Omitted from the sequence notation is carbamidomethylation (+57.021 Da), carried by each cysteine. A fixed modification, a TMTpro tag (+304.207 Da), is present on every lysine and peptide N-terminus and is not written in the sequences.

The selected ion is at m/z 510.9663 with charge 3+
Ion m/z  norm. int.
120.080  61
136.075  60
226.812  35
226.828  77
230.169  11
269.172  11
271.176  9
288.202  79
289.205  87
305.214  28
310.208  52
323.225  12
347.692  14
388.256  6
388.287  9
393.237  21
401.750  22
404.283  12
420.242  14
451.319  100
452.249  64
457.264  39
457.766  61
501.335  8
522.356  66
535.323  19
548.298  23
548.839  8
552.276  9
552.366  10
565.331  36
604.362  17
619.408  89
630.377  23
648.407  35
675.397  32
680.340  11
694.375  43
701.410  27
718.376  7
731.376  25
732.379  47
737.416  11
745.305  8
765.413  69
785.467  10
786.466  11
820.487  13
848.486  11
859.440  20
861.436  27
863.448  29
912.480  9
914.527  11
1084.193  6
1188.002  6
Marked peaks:
451.319 → y1
522.356 → y2
619.408 → y3
310.208 → y3^2+
452.249 → b1
565.331 → b2
694.375 → b3
765.413 → b4
912.480 → b5
820.487 → y5-NH3
501.335 → b2-CH4SO
630.377 → b3-CH4SO
701.410 → b4-CH4SO
848.486 → b5-CH4SO
737.416 → a4
120.080 → Imm-F
305.214 → whole tag
Hits:
* M[Oxidation]IEAFPAK, 0.99
Cleavages seen: 7 of 7 | Organism: Bdellovibrio bacteriovorus | Observed mass: 1529.877 Da | Order not shown by the fragments: none

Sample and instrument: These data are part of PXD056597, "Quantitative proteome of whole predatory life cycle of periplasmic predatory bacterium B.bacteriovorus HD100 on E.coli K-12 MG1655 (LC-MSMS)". The sample was taken from Bdellovibrio bacteriovorus HD100. Recorded for this sample: strain: HD100 and K-12 MG1655; material: cell pellet; genotype: wild type; medium: Ca/HEPES buffer. The protein sample was treated with trypsin for digestion. Analysis was carried out on Orbitrap Fusion Lumos.